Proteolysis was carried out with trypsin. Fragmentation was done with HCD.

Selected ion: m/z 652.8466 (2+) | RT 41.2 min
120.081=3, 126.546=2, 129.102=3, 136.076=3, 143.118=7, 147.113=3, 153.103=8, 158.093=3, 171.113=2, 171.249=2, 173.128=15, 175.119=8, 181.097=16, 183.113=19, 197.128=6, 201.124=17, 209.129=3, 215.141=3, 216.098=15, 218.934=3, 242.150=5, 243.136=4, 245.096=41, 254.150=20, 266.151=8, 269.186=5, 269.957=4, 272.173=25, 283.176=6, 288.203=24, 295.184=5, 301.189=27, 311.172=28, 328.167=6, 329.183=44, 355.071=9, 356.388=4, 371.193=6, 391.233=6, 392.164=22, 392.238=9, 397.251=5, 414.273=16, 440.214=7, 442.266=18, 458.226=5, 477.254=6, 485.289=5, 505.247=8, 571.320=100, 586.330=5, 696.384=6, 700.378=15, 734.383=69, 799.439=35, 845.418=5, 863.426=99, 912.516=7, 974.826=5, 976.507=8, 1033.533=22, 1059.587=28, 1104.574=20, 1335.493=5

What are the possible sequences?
{"ISAGIEYPGEIR": "high, 99%"}

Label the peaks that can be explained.
- 863.426: y7+
- 329.183: b4+
- 311.172: b4-H2O+
- 301.189: a4+
- 288.203: y2+
- 1033.533: y9+
- 254.150: b3-H2O+
- 1104.574: y10+
- 183.113: b2-H2O+
- 442.266: b5+
- 201.124: b2+
- 414.273: a5+
- 173.128: a2+
- 216.098: SAG internal
- 175.119: y1+
- 976.507: y8+
- 143.118: GI-CO internal
- 371.193: AGIE internal
- 242.150: AGI internal
- 845.418: y7-H2O+
- 243.136: IE internal
- 158.093: y1-NH3+
- 215.141: IE-CO internal
- 136.076: Y immonium
- 171.113: GI internal

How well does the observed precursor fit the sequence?
The m/z calculates to 652.8459, so the error is +1.1 ppm.

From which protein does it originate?
Sodium- and chloride-dependent glycine transporter 2 (SLC6A5, Q9Y345), residues 382 to 393.